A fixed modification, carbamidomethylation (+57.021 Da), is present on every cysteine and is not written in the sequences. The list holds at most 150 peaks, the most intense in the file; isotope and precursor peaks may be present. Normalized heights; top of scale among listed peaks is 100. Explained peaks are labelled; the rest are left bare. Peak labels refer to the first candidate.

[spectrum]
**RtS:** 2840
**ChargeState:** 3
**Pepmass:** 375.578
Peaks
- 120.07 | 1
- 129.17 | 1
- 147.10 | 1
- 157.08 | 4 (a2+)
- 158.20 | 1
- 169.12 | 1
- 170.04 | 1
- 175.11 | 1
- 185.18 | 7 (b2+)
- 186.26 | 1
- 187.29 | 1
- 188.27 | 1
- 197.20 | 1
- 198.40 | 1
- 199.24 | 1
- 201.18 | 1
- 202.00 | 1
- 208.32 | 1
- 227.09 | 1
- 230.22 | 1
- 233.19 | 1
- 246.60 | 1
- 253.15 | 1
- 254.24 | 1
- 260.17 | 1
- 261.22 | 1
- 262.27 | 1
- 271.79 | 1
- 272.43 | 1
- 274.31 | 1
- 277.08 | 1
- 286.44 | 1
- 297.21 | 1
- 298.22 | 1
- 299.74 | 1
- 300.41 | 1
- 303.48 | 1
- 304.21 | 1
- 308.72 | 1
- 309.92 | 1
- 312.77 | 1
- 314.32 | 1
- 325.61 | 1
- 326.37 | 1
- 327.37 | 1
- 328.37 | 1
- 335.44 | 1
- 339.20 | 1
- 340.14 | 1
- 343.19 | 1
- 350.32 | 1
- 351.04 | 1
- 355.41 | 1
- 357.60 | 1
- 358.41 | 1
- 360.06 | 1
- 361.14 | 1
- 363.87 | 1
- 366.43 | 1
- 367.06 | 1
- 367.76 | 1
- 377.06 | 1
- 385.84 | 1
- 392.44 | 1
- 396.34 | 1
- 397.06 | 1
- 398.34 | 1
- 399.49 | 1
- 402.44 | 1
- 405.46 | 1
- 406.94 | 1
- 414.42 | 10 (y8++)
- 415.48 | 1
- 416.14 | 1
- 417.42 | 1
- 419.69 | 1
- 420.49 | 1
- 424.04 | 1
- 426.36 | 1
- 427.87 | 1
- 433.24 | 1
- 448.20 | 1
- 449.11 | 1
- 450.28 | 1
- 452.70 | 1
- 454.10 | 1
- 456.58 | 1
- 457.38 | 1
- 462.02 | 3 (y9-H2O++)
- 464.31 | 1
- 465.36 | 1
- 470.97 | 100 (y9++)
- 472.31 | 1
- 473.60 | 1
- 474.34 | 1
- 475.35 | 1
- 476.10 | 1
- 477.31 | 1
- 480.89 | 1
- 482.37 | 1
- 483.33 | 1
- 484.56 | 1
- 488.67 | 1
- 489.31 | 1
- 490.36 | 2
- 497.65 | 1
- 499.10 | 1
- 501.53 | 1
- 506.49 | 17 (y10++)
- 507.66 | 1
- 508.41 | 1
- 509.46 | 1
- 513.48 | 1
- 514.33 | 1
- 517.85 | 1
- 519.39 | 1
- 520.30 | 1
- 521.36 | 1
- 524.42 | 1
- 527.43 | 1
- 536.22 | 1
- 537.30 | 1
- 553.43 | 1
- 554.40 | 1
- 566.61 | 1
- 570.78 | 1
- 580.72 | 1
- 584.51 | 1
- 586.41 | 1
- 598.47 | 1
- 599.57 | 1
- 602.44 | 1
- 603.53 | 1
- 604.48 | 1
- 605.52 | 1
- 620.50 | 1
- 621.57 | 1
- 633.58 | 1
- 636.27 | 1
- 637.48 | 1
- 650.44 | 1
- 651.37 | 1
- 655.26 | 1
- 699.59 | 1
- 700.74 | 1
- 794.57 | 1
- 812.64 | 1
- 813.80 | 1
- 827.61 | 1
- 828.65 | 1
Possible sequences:
1. IALGATPVVRK - 0.90
Mods: none | Chemical formula: C51H93N15O13 | Intensity explained: 83% | Measured neutral mass: 1123.712 Da | Order taken from the database: G4-K11

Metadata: Experimental condition: material: root nodule bacteroids. enzyme=trypsin. Instrument: LTQ Orbitrap (fragmentation by CID). Fragment masses are of low resolution, good to about 0.5 m/z.